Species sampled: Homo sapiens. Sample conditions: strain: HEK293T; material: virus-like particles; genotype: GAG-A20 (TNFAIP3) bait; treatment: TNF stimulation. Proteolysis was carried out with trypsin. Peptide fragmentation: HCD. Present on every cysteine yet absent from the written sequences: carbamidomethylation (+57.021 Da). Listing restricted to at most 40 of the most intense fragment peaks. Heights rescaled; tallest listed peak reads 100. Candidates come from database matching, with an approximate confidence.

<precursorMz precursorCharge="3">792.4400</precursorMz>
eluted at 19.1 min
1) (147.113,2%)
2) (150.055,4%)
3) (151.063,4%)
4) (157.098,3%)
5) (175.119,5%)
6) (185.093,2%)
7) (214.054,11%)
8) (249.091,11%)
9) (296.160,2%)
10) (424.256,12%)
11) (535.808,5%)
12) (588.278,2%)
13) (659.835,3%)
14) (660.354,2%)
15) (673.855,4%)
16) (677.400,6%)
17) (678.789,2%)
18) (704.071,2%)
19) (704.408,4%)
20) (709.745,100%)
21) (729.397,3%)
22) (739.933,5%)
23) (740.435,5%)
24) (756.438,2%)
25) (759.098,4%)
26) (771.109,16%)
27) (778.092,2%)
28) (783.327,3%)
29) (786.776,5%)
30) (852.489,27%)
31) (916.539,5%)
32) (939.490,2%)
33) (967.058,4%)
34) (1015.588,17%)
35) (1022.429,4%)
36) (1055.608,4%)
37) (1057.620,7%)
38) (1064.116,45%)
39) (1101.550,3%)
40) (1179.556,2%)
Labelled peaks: 175.119 (y1), 1057.620 (y10), 739.933 (y14++), 852.489 (y16++), 916.539 (y17++), 967.058 (y18++), 1015.588 (y19++), 1064.116 (y20++), 709.745 (y20+++), 249.091 (b2), 1055.608 (y20-NH3++), 185.093 (b2-CH4SO), 771.109 (precursor-CH4SO+++), 296.160 (int. PPT), 424.256 (int. PPTK), 740.435 (y14++ iso1)
Match: TM[Oxidation]PPTKPQPPARPPPPVLPANR [fairly confident, 90%]
Modifications: oxidation on M2
Calculated mass: 2374.2944 Da
Intensity explained: 76%
Species: Homo sapiens
Observed mass: 2374.298 Da
Order not shown by the fragments: T1-M2, P7-Q8, P9-R12, P13-N21